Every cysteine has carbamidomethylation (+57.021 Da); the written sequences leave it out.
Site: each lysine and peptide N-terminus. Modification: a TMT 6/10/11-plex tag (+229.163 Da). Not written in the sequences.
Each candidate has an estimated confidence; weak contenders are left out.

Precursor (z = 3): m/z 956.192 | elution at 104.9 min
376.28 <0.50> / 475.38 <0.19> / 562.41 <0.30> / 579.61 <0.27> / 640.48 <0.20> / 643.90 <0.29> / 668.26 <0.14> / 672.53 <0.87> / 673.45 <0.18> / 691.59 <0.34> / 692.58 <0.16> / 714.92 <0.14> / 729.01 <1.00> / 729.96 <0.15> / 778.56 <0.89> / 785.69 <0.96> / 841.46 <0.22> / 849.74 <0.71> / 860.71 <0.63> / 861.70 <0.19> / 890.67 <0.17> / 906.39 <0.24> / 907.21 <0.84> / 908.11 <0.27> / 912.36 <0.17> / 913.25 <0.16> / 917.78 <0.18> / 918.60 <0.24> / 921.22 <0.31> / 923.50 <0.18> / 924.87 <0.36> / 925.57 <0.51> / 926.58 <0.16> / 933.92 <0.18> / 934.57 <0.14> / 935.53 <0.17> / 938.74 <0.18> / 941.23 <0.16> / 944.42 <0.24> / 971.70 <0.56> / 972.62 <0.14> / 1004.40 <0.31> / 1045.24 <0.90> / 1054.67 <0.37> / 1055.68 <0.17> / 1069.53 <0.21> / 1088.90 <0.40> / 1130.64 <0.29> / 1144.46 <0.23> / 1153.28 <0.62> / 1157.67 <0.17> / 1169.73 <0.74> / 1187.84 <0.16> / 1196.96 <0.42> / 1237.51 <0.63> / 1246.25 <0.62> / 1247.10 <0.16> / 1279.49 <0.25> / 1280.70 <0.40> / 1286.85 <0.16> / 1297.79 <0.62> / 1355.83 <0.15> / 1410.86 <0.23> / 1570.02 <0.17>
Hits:
- KSSVPAEEGLIQDEFSESVK | very strong
Formula: C118[13C]12H211N26[15N]3O42; Calculated monoisotopic mass: 2865.5580 Da; Share of listed intensity explained: 70%; Bond coverage: 14 of 19; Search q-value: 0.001; Protein match: Leucyl-cystinyl aminopeptidase (Lnpep, Q8C129); Location: 334-353
Marked peaks: 729.01 b10 2+, 785.69 b11 2+, 1045.24 b15 2+, 778.56 y5, 672.53 b9 2+, 907.21 b13 2+, 1169.73 y8, 849.74 b12 2+, 860.71 b4, 1153.28 b17 2+, 1246.25 b19 2+, 1297.79 y9, 971.70 b14 2+, 925.57 y6, 376.28 y1, 1196.96 b18 2+, 1088.90 b16 2+, 1054.67 y7, 691.59 y4, 1004.40 y16 2+, 562.41 y3, 643.90 b8 2+, 579.61 b7 2+, 1144.46 b17-H2O 2+, 1410.86 y10, 861.70 b4 iso1, 475.38 y2, 1157.67 b7, 1570.02 b11, 1055.68 y7 iso1, 692.58 y4 iso1, 1286.85 b8, 1187.84 b18-H2O 2+, 926.58 y6 iso1

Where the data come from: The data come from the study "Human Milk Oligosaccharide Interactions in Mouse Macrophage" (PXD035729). Sample origin: Mus musculus. The sample: strain: RAW 264.7; material: macrophage cells; extract: streptavidin enrichment of probe-crosslinked proteins. The proteins were cleaved with trypsin. How were the ions fragmented? By CID. The fragment scans are low resolution (about ±0.5 m/z).